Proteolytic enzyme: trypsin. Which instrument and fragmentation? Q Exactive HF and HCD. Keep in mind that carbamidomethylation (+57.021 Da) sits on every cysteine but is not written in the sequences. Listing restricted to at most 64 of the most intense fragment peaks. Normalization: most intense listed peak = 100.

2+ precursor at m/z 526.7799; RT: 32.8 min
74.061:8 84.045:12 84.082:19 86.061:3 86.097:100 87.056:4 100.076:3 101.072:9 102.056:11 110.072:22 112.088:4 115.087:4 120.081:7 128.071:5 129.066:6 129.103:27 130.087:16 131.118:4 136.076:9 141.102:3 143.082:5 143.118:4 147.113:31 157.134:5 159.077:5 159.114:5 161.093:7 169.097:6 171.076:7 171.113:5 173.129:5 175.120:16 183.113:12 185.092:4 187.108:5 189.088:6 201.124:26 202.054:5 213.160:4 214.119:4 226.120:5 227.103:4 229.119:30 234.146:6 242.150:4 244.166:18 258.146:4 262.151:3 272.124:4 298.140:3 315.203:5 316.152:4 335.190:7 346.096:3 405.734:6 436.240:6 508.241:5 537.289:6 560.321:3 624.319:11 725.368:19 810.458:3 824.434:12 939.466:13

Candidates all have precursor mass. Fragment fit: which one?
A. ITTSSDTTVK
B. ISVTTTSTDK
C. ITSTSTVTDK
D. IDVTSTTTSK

IDVTSTTTSK, option D. Match counts for b and y ions: 2 for A, 3 for B, 2 for C and 10 for D.

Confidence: almost certain, 99%
Annotated peaks: 147.113 = y1 | 234.146 = y2 | 335.190 = y3 | 436.240 = y4 | 537.289 = y5 | 624.319 = y6 | 725.368 = y7 | 824.434 = y8 | 939.466 = y9 | 229.119 = b2 | 129.103 = y1-18 | 130.087 = y1-17 | 201.124 = a2 | 161.093 = TS-28 internal | 171.076 = TS-18 internal | 189.088 = TS internal | 298.140 = DVT-18 internal | 316.152 = DVT internal | 74.061 = Imm-T | 84.082 = Imm-K-17 | 86.097 = Imm-L/I